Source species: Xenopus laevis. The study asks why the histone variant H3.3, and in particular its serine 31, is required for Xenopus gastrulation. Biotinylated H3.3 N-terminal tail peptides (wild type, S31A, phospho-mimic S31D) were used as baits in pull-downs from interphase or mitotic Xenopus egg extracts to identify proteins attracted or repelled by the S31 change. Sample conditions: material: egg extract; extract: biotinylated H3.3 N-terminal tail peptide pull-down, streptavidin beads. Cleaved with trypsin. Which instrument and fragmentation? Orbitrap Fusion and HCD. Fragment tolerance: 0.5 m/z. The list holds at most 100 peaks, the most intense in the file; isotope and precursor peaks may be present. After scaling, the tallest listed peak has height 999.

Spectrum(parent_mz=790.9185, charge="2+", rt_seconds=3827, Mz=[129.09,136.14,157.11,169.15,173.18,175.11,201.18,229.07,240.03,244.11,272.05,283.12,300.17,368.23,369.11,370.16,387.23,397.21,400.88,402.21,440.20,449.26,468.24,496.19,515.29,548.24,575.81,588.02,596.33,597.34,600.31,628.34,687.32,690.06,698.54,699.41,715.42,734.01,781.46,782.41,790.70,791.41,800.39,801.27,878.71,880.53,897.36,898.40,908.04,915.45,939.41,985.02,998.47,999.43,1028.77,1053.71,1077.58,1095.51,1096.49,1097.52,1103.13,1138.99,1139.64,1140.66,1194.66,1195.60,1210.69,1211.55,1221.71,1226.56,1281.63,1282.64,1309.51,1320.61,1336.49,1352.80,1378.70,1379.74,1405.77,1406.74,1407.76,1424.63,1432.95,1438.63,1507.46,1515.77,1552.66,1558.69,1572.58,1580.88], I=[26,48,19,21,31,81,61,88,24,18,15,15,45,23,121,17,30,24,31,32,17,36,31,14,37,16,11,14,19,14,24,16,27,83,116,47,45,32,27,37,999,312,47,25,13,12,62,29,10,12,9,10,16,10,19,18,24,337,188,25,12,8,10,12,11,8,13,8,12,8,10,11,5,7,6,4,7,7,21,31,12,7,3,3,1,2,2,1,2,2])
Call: DLASVPTPLSPAEQR
Confidence: 99%
PTMs: none
Precursor mass error: +1.2 ppm
Share of listed intensity explained: 39%
Cleavages seen: 10 of 14
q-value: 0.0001
Measured neutral mass: 1579.822 Da
Ion assignments: y1-H2O+ at 157.11 | y1+ at 175.11 | a2+ at 201.18 | b2+ at 229.07 | a3+ at 272.05 | b3-NH3+ at 283.12 | b3+ at 300.17 | b4-H2O+ at 369.11 | b4-H2O+ isotope at 370.16 | b4+ at 387.23 | y7++ at 400.88 | y8++ at 449.26 | b5-H2O+ at 468.24 | y10++ at 548.24 | y5+ at 600.31 | y6+ at 687.32 | b8+ at 781.46 | y7+ at 800.39 | y7+ isotope at 801.27 | y8+ at 897.36 | y8+ isotope at 898.40 | y9+ at 998.47 | y9+ isotope at 999.43 | y10-H2O+ at 1077.58 | y10+ at 1095.51 | y10+ isotope at 1096.49 | y11+ at 1194.66 | y11+ isotope at 1195.60 | y12+ at 1281.63 | b14+ at 1406.74 | b14+ isotope at 1407.76